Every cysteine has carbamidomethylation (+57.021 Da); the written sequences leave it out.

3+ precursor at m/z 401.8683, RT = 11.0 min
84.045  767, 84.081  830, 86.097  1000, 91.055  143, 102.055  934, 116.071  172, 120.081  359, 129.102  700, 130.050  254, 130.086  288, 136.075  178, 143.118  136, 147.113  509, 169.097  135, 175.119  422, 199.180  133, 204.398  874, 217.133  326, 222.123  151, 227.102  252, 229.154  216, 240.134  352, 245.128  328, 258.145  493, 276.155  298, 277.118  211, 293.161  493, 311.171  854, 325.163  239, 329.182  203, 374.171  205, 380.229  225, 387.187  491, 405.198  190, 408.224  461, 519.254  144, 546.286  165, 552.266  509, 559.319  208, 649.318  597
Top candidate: EKAPEPFEEK, 0.99
Modifications: none
Error: +1.0 ppm
Matched intensity: 68%
Cleavages seen: 7 of 9
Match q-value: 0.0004
Protein match: Large ribosomal subunit protein uL2m (Mrpl2, Q9D773)
Measured neutral mass: 1202.583 Da
Peak annotations:
147.113 y1
276.155 y2
405.198 y3
552.266 y4
649.318 y5
325.163 y5++
258.145 b2
329.182 b3
129.102 y1-H2O
130.086 y1-NH3
387.187 y3-H2O
240.134 b2-H2O
311.171 b3-H2O
408.224 b4-H2O
102.055 a1
169.097 int. AP
217.133 int. PF-CO
227.102 int. PE
245.128 int. PF
277.118 int. FE
374.171 int. EPF
84.045 imm. E-H2O
84.081 imm. K-NH3
120.081 imm. F

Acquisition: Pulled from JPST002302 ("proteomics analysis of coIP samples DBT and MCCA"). The origin of the sample is Mus musculus. The sample: genotype: wild type; treatment: IgG control pull-down. The digesting enzyme was trypsin. Fragmentation by HCD; spectra measured on Q Exactive.